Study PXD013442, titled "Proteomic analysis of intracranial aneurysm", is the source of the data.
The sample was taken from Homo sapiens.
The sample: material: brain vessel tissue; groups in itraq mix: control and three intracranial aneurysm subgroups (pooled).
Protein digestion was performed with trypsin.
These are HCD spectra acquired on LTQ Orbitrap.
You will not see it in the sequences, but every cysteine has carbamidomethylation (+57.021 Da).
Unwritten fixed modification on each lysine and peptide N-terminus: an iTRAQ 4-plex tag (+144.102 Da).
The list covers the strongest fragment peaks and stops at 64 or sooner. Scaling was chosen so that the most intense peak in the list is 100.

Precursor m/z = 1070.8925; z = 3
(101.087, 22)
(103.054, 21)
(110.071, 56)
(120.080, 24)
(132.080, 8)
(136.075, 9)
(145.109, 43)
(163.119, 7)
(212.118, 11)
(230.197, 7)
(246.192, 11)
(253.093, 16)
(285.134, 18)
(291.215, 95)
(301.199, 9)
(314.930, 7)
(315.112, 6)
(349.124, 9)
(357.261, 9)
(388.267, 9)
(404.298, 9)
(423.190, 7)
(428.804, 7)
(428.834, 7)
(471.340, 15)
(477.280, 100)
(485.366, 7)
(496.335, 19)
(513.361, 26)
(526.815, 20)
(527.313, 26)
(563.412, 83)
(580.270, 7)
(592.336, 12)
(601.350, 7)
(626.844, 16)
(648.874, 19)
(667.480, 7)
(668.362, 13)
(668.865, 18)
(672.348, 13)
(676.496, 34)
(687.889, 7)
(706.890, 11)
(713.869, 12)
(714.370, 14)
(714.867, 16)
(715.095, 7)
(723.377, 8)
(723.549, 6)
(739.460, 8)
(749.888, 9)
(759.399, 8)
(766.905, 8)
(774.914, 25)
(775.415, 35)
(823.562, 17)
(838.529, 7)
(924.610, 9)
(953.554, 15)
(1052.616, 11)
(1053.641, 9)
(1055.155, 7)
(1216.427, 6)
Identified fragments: y1 (291.215); y2 (563.412); y3 (676.496); y4 (823.562); y5 (924.610); y8^2+ (648.874); y10^2+ (774.914); b2 (357.261); b3 (513.361); b5 (739.460); b6 (838.529); b7 (953.554); b7^2+ (477.280); b8 (1052.616); b8^2+ (526.815); b9^2+ (592.336); b10^2+ (672.348); b3-NH3 (496.335); b11-H2O^2+ (713.869); b12-NH3^2+ (749.888); a1 (230.197); a3 (485.366); internal HD (253.093); internal FH (285.134); Imm-H (110.071); Imm-F (120.080); whole tag (145.109); b8^2+ 13C (527.313); b11-H2O^2+ 13C (714.370); b11-H2O^2+ 13C2 (714.867); y10^2+ 13C (775.415)
Matches:
* LVRPEVDVMCTAFHDNEETFLKK [almost certain]
Chemical formula: C134[13C]9H228N35[15N]3O41S2 | Monoisotopic mass: 3209.6579 Da | Precursor mass error: -0.7 ppm | Bonds covered: 15 of 22 | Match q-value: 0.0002 | Organism: Homo sapiens